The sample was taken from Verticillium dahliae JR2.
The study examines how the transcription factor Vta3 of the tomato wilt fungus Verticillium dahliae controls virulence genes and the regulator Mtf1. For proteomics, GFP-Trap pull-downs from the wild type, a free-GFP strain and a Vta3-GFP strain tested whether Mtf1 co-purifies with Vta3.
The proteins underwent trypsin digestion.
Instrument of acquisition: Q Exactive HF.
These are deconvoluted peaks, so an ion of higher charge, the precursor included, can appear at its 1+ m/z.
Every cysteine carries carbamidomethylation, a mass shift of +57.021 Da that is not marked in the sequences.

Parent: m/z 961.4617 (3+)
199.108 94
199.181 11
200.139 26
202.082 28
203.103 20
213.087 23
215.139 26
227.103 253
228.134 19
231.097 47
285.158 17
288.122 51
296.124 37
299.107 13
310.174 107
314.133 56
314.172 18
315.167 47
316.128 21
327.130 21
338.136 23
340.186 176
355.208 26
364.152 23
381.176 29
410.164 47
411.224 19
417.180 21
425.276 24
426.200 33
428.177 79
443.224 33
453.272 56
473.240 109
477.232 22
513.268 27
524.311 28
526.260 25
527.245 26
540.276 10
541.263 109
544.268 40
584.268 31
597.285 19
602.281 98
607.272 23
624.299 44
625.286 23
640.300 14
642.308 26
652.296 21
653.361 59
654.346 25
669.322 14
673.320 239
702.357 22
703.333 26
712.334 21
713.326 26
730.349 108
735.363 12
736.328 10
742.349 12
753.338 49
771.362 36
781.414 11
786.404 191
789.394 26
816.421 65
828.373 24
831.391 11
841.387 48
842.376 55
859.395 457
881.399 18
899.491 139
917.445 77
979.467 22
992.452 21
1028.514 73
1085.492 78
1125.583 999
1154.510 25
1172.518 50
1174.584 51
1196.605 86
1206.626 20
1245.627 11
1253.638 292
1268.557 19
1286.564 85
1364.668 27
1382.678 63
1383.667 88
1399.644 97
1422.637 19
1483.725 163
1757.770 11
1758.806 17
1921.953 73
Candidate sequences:
1. KADQTWEPESNLTEGAPEIIAEYYK 0.99
Chemical formula: C129H192N30O45
Mass error: -0.9 ppm
Matched intensity: 81%
Species: Verticillium dahliae
Order not fixed by the main ion series: K1-A2, P8-E9, Y24-K25
Labelled peaks: 1125.583 = y9, 859.395 = b7, 1253.638 = y11, 227.103 = int. EP, 673.320 = y5, 786.404 = y6, 340.186 = int. PEI, 1483.725 = y13, 899.491 = y7, 541.263 = int. PESNL, 473.240 = y3, 730.349 = b6, 310.174 = y2, 602.281 = y4, 1399.644 = b12, 199.108 = int. EP-CO, 1196.605 = y10, 1286.564 = b11, 428.177 = int. PESN, 1085.492 = b9, 1028.514 = y8, 1382.678 = y12, 314.133 = int. PES, 453.272 = int. PEII, 842.376 = b7-NH3, 1172.518 = b10, 841.387 = b7-H2O, 315.167 = b3, 231.097 = int. TE, 544.268 = b5, 296.124 = int. PES-H2O, 426.200 = b4-NH3, 443.224 = b4, 584.268 = y4-H2O, 202.082 = int. SN, 524.311 = int. PEIIA, 1364.668 = y12-H2O, 713.326 = b6-NH3, 527.245 = b5-NH3, 642.308 = int. PESNLT, 200.139 = b2, 215.139 = int. LT, 1154.510 = b10-H2O, 526.260 = b5-H2O, 213.087 = int. TE-H2O, 364.152 = int. AEY, 702.357 = a6, 477.232 = int. IAEY, 316.128 = int. WE, 992.452 = b18++, 712.334 = b6-H2O, 327.130 = int. YY, 203.103 = int. TE-CO, 411.224 = int. APEI, 1268.557 = b11-H2O, 228.134 = int. NL, 314.172 = int. IAE, 742.349 = b13-NH3++, 1757.770 = b16